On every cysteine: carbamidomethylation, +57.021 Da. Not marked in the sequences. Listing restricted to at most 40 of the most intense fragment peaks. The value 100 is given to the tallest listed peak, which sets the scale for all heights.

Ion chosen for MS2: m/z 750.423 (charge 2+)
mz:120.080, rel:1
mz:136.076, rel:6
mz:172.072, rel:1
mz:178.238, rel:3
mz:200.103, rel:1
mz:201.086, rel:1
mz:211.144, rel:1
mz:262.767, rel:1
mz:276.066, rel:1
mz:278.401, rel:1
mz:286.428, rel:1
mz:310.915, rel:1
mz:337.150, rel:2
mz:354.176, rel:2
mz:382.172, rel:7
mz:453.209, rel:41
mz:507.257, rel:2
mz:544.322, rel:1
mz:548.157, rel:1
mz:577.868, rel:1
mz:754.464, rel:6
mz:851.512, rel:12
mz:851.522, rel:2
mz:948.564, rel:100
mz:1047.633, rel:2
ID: (-17.03)-QVGNAVPPPLGAALGR, probability 90%
Modified residues: cyclisation to pyroglutamate on the N-terminus
Bonds covered: 6 of 15
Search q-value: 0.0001
Precursor neutral mass: 1498.831 Da
Stretches of unproven order: Q1-N4, P9-L10, G11-R16
Fragment matches: 948.56 y10, 453.21 b5, 851.51 y9, 382.17 b4, 754.46 y8, 354.18 a4, 1047.63 y11, 544.32 y6, 172.07 int GN, 200.10 int GAA, 211.14 int PL

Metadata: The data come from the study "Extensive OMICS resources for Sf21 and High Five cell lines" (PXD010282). The study covers Spodoptera frugiperda and Trichoplusia ni. Recorded for this sample: strain: High Five; material: cells; extract: tryptic peptides, high pH reversed-phase prefractionated; method: MaxQuant Andromeda peak list, HCD FTMS. The proteins underwent trypsin digestion. Multiply charged fragments may be listed at their singly charged m/z, since the data were charge-deconvoluted.